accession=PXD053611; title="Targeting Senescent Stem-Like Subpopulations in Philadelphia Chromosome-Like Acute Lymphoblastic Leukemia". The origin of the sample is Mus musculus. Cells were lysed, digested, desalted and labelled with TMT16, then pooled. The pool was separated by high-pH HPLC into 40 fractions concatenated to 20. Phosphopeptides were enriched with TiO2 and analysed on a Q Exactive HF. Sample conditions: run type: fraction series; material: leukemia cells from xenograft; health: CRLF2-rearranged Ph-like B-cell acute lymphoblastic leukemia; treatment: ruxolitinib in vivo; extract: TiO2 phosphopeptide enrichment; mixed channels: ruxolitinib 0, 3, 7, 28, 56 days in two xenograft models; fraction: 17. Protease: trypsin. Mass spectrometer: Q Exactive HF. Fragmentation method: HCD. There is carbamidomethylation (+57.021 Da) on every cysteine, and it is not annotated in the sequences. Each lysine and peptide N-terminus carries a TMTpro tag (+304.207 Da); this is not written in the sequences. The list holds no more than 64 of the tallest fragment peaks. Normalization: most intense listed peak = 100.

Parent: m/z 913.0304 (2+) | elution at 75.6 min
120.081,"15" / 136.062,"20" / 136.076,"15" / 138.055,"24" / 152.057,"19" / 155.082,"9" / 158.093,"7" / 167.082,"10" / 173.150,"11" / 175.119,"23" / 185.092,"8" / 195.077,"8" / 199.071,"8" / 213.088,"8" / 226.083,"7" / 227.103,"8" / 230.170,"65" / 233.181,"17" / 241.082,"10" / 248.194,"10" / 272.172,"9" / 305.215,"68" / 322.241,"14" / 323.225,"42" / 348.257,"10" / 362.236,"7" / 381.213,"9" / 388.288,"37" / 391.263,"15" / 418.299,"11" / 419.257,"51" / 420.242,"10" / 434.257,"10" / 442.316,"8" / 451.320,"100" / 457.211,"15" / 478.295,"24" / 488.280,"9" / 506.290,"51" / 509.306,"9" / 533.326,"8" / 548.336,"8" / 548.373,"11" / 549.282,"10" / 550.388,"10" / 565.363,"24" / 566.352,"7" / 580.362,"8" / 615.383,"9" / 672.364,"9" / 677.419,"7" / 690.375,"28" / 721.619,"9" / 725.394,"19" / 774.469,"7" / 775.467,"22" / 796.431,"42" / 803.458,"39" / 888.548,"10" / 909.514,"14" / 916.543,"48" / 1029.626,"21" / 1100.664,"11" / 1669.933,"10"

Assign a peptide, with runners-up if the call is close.
- NSPSLLIACNK (0.99)

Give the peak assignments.
451.320 -> y(1), 305.215 -> cleaved tag, 506.290 -> b(2), 419.257 -> b(1), 916.543 -> b(6), 796.431 -> y(4), 803.458 -> b(5), 690.375 -> b(4), 478.295 -> a(2), 565.363 -> y(2), 775.467 -> a(5), 1029.626 -> b(7), 725.394 -> y(3), 391.263 -> a(1), 909.514 -> y(5), 1100.664 -> b(8), 888.548 -> a(6), 167.082 -> internal SP-H2O, 672.364 -> b(4)-H2O, 488.280 -> b(2)-H2O, 548.336 -> y(2)-NH3, 185.092 -> internal SP

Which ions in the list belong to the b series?
b1, b2, b4, b5, b6, b7 and b8.